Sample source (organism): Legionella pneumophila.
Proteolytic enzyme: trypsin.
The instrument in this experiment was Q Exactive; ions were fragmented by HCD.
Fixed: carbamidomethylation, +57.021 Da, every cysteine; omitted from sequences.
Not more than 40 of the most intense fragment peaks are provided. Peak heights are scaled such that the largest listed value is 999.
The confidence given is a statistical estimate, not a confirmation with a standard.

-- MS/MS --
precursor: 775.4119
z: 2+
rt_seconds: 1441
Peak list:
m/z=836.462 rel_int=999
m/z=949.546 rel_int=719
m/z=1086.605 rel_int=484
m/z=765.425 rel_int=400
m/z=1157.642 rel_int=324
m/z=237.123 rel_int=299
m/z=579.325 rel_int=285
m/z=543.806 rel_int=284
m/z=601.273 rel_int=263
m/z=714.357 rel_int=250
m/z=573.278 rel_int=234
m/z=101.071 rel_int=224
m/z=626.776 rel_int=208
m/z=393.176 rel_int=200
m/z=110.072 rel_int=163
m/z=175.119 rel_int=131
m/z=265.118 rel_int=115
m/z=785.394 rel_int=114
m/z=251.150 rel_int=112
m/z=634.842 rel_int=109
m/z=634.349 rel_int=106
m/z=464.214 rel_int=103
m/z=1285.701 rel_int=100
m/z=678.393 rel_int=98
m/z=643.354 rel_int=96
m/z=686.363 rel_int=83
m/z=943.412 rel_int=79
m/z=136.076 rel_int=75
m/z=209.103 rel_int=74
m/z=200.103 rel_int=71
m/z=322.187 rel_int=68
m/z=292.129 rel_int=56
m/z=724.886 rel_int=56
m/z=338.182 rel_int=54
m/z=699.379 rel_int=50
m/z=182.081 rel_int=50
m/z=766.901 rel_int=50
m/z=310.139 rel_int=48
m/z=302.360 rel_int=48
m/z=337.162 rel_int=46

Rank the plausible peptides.
TYQAHLASVGAIYR (99%)

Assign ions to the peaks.
101.071 = imm(Q); 110.072 = imm(H); 136.076 = imm(Y); 175.119 = y1; 200.103 = int QA; 209.103 = int AH; 237.123 = a2; 251.150 = int HL; 265.118 = b2; 292.129 = int YQ; 322.187 = int AHL; 337.162 = int QAH; 338.182 = y2; 393.176 = b3; 464.214 = b4; 543.806 = y10(2+); 573.278 = a5; 579.325 = y5; 601.273 = b5; 634.349 = y12-18(2+); 634.842 = y12-17(2+); 643.354 = y12(2+); 678.393 = y6; 686.363 = a6; 714.357 = b6; 724.886 = y13(2+); 765.425 = y7; 766.901 = parent-17(2+); 785.394 = b7; 836.462 = y8; 949.546 = y9; 1086.605 = y10; 1157.642 = y11; 1285.701 = y12